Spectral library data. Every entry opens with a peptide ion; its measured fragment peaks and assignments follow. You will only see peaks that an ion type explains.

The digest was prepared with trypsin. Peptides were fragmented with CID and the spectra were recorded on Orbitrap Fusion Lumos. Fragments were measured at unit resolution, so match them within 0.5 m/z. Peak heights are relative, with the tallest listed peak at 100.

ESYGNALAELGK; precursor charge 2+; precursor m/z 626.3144
204.2/26.1 [y2]
317.2/28.9 [y3]
362.1/9.4 [b3-H2O]
446.1/43.7 [y4]
499.2/7.4 [y5-H2O]
517.2/100.0 [y5]
518.1/27.3 [y5 isotope]
533.0/18.8 [b5-H2O]
550.9/6.3 [b5]
604.1/76.3 [b6-H2O]
617.4/57.5 [precursor-H2O++]
630.2/44.3 [y6]
701.2/53.1 [y7]
788.1/33.5 [b8-H2O]
806.2/6.9 [b8]
815.1/11.9 [y8]
872.3/26.0 [y9]
1030.3/28.6 [b10-H2O]
1048.3/24.5 [b10]
1105.2/14.1 [b11]
Probability: 99%

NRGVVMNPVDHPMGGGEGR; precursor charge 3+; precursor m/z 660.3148
232.2/13.8 [y2]
380.7/18.2 [y8++]
401.1/10.3 [y4-NH3]
427.1/5.4 [b4]
449.1/18.0 [y9++]
506.7/7.8 [y10++]
514.1/20.1 [y6-H2O]
532.0/26.6 [y6]
604.7/9.3 [y12++]
610.2/38.7 [b11++]
663.0/6.2 [y7]
760.2/100.0 [y8]
771.2/30.4 [b7]
772.2/5.1 [b7 isotope]
854.8/10.5 [y17++]
874.2/57.0 [b17++]
897.3/14.3 [y9]
967.6/17.9 [b9]
1012.4/20.5 [y10]
1082.5/47.3 [b10]
1219.5/10.9 [b11]
Probability: 99%

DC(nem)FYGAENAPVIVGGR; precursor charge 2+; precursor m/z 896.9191
289.0/22.5 [y3]
388.1/17.9 [y4]
491.0/9.9 [b3]
501.2/23.7 [y5]
626.1/5.7 [a4]
653.9/19.5 [b4]
697.2/100.0 [y7]
711.0/5.5 [b5]
725.2/15.6 [y14++]
764.2/10.6 [b6-H2O]
768.3/34.3 [y8]
839.2/4.8 [y15++]
882.2/48.8 [y9]
911.1/11.4 [b7]
1008.2/5.7 [b8-NH3]
1011.3/60.4 [y10]
1025.2/10.7 [b8]
1078.1/8.5 [b9-H2O]
1082.4/12.5 [y11]
1096.3/78.4 [b9]
1097.3/6.4 [b9 isotope]
1139.5/52.5 [y12]
1275.3/8.7 [b11-NH3]
1292.4/16.1 [b11]
1302.7/17.2 [y13]
1388.5/10.4 [b12-NH3]
1405.3/21.7 [b12]
1487.6/12.5 [b13-NH3]
1504.6/36.8 [b13]
1505.6/5.2 [b13 isotope]
Probability: 99%

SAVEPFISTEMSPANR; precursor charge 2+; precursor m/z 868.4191
387.1/13.9 [b4]
457.1/61.8 [y4]
544.2/31.7 [y5]
675.2/78.0 [y6]
726.3/12.9 [b7-H2O]
739.8/34.1 [y13++]
744.2/22.1 [b7]
745.3/7.7 [b7 isotope]
831.4/13.9 [b8]
859.2/15.1 [precursor-H2O++]
905.2/21.6 [y8]
932.4/8.6 [b9]
992.3/60.7 [y9]
1061.3/10.2 [b10]
1087.5/5.4 [y10-H2O]
1105.3/19.9 [y10]
1174.5/6.9 [b11-H2O]
1192.5/17.3 [b11]
1252.6/9.4 [y11]
1279.5/35.9 [b12]
1331.6/11.7 [y12-H2O]
1349.5/100.0 [y12]
1478.6/10.0 [y13]
Probability: 99%

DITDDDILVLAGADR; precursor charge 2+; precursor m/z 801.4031
361.1/9.0 [y3]
418.1/70.2 [y4]
489.1/59.6 [y5]
490.0/6.4 [y5 isotope]
542.0/6.7 [b5-H2O]
560.2/6.9 [b5]
602.1/100.0 [y6]
603.1/7.9 [y6 isotope]
674.9/11.0 [b6]
701.1/46.7 [y7]
702.3/6.6 [y7 isotope]
788.2/29.2 [b7]
792.2/24.9 [precursor-H2O++]
814.1/40.3 [y8]
883.1/8.5 [b8-H2O]
901.2/35.3 [b8]
1000.3/79.2 [b9]
1113.7/56.2 [b10]
1157.6/6.3 [y11]
1166.4/12.1 [b11-H2O]
1184.5/58.3 [b11]
1241.6/9.3 [b12]
1272.5/6.7 [y12]
1312.5/14.5 [b13]
1373.7/13.1 [y13]
Probability: 99%

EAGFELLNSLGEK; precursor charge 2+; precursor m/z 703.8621
333.2/7.9 [y3]
387.0/8.4 [b4-H2O]
446.1/11.3 [y4]
516.1/9.8 [b5-H2O or y5-NH3]
533.2/15.9 [y5]
534.2/5.6 [y5 isotope]
647.1/100.0 [y6]
694.7/11.2 [precursor-H2O++]
742.2/17.9 [b7-H2O or y7-H2O]
760.2/57.5 [y7]
873.3/36.6 [y8]
1074.4/3.6 [b10]
Probability: 99%